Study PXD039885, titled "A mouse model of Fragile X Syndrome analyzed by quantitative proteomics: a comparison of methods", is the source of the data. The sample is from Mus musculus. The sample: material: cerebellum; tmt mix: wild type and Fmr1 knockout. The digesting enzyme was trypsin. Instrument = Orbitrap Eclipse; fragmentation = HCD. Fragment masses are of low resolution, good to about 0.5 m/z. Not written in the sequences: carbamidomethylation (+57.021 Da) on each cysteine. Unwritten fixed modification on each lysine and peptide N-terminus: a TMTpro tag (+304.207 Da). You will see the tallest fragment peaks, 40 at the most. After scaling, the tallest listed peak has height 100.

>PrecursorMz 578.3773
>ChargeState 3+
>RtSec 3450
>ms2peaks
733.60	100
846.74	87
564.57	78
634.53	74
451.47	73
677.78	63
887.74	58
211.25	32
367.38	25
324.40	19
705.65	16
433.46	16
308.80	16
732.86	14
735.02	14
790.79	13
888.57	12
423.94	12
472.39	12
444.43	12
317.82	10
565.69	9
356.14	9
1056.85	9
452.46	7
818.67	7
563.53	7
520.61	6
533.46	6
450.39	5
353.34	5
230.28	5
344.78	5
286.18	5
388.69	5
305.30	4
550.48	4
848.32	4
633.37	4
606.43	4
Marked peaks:
733.60 b4
846.74 b5
564.57 y2
634.53 b3
451.47 y1
677.78 y3
887.74 y5
367.38 b4++
705.65 a4
433.46 b1
790.79 y4
888.57 y5 13C
423.94 b5++
472.39 b6++
444.43 y5++
317.82 b3++
565.69 y2 13C
1056.85 b7
452.46 y1 13C
550.48 y7++
606.43 a3
Putative IDs:
  QSNVLPIIIK (0.99)
Mods: only the fixed ones; Chemical formula: C68[13C]14H143N15[15N]4O20; Share of listed intensity explained: 80%; Backbone bonds with an ion: 8 of 9; Protein: Translation initiation factor IF-2, mitochondrial (Mtif2, Q91YJ5); Organism: Mus musculus